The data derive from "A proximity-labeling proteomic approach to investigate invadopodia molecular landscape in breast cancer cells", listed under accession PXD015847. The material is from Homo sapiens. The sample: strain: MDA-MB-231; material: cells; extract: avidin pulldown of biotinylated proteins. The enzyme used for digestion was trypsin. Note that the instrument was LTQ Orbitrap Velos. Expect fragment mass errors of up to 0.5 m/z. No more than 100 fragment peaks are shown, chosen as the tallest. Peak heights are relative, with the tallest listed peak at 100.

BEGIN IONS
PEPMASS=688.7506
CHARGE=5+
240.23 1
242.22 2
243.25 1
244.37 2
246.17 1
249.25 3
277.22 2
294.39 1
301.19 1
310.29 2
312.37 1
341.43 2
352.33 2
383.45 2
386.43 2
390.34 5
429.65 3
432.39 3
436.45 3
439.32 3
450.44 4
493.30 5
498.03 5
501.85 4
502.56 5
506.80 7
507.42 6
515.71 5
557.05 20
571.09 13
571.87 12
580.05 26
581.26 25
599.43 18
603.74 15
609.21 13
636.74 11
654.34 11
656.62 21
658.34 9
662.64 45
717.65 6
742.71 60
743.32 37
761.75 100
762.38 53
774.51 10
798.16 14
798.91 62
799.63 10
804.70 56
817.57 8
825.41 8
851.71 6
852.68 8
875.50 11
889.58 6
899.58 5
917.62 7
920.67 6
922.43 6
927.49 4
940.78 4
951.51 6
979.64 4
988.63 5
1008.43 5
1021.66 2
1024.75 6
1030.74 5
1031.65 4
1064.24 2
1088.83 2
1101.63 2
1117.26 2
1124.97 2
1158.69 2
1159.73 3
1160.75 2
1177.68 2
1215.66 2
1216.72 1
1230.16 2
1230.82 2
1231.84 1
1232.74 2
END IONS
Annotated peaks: 242.22 [y5++]; 920.67 [y9]; 742.71 [y21+++]; 761.75 [y22+++ +G]; 658.34 [b6]; 1158.69 [b11]; 1215.66 [b12 +G]; 656.62 [b13++ +P]; 798.91 [b16++ +IGN]; 988.63 [b19++ +Q(deam)HI]; 774.51 [y8-H2O]; 599.43 [b12-H2O++]; 580.05 [b11++ or y6]; 1216.72 [b12 13C]
Ranked matches:
* GSIDREDGSLQGPIGNQ(deam)HIYQPVGKPDPAAPPK (50%)
* GSIDREDGSLQGPIGNQHIYQ(deam)PVGKPDPAAPPK (20%)
* GSIDREDGSLQGPIGN(deam)QHIYQPVGKPDPAAPPK (20%)
The peaks do not settle the modification site.